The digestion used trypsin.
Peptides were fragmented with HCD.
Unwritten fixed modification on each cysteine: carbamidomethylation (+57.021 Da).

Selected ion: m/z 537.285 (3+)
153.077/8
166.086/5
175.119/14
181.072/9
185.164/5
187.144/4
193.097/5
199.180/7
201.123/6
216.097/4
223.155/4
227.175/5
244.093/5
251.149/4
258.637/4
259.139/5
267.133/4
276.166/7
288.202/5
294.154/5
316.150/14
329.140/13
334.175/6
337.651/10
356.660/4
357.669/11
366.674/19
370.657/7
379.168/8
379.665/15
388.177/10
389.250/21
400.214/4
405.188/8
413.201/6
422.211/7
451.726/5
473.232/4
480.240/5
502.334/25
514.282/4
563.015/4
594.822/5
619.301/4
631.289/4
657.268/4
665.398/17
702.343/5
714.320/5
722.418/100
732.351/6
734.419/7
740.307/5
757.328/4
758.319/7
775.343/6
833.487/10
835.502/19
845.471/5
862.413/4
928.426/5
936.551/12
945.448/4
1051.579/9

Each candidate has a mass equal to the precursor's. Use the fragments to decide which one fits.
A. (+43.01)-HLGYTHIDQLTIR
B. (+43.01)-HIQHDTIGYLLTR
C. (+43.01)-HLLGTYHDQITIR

Answer: B
How many b and y ions does each candidate match? 6 for A, 18 for B and 6 for C.

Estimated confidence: 99%
Matched peaks:
  153.077 a1
  175.119 y1
  181.072 b1
  199.180 internal LL-28
  227.175 internal LL
  259.139 y2-17
  276.166 y2
  294.154 b2
  329.140 b5-17^2
  334.175 internal IGY
  337.651 b5^2
  379.168 b6-18^2
  379.665 b6-17^2
  388.177 b6^2
  389.250 y3
  405.188 b3-17
  422.211 b3
  473.232 b8^2
  502.334 y4
  594.822 y10^2
  657.268 b5-17
  665.398 y5
  722.418 y6
  757.328 b6-18
  758.319 b6-17
  775.343 b6
  835.502 y7
  928.426 b8-17
  936.551 y8
  945.448 b8
  1051.579 y9